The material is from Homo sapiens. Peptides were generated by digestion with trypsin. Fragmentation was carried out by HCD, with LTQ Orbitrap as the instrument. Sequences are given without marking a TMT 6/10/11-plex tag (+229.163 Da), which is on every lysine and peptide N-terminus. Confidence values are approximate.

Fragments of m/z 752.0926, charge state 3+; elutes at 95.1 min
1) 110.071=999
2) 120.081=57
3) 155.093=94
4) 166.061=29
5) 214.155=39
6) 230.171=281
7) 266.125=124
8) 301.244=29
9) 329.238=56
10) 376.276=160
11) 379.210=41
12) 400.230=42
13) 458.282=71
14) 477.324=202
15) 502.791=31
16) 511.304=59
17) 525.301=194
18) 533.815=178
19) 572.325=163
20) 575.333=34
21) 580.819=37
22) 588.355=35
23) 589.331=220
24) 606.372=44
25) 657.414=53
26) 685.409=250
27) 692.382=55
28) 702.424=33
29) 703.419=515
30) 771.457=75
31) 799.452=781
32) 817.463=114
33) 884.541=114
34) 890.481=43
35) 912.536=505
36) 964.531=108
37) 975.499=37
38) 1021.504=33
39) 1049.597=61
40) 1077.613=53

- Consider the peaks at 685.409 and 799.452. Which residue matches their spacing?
  The spacing of 114.043 matches asparagine (N), whose residue mass is 114.043.

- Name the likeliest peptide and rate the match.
  * VENLNIHQIFNPETK	0.99

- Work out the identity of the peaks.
  imm(H) 110.071
imm(F) 120.081
intact tag 230.171
int(HQ) 266.125
a(1) 301.244
b(1) 329.238
y(1) 376.276
int(IHQ) 379.210
y(5)-H2O 2+ 400.230
b(2) 458.282
y(2) 477.324
b(7) 2+ 525.301
b(3) 572.325
b(8)-NH3 2+ 580.819
y(3)-H2O 588.355
b(8) 2+ 589.331
y(3) 606.372
a(4) 657.414
b(4) 685.409
y(4) 703.419
a(5) 771.457
b(5) 799.452
y(5) 817.463
a(6) 884.541
y(13)-NH3 2+ 890.481
b(6) 912.536
y(6) 964.531
b(7) 1049.597
y(7) 1077.613

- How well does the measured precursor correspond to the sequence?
  Against the calculated m/z of 752.0914, the error is +1.6 ppm.

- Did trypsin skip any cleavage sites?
  No.

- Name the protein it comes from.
  Microtubule-actin cross-linking factor 1, isoforms 1/2/3/4/5 (MACF1, Q9UPN3), residues 2543 to 2557.